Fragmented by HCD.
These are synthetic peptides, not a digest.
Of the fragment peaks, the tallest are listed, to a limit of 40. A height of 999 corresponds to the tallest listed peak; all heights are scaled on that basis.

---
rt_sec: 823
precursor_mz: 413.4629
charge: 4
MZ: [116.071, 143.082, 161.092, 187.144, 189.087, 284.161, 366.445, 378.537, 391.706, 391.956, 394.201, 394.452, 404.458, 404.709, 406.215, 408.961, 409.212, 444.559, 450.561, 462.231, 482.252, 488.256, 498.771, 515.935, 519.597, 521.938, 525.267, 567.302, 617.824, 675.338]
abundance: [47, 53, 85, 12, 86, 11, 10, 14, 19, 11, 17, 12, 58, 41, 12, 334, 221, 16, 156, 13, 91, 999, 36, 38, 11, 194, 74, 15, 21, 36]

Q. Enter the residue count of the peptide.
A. The peptide is 14 residues long.

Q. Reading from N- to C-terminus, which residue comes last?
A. R, that is, arginine.

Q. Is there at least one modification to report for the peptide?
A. No, nothing to report.

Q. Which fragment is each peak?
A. {"462.231": "y4+", "498.771": "y8++", "567.302": "y9++", "378.537": "y9+++", "617.824": "y10++", "675.338": "y11++", "450.561": "y11+++", "488.256": "y12+++", "366.445": "y12++++", "521.938": "y13+++", "391.706": "y13++++", "189.087": "b2+", "284.161": "b3-H2O+", "161.092": "a2+", "408.961": "prec-H2O++++", "409.212": "prec-NH3++++", "391.956": "y13++++ 13C"}

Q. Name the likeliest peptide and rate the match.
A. STLDTHQRIHTGER
P(correct): 99%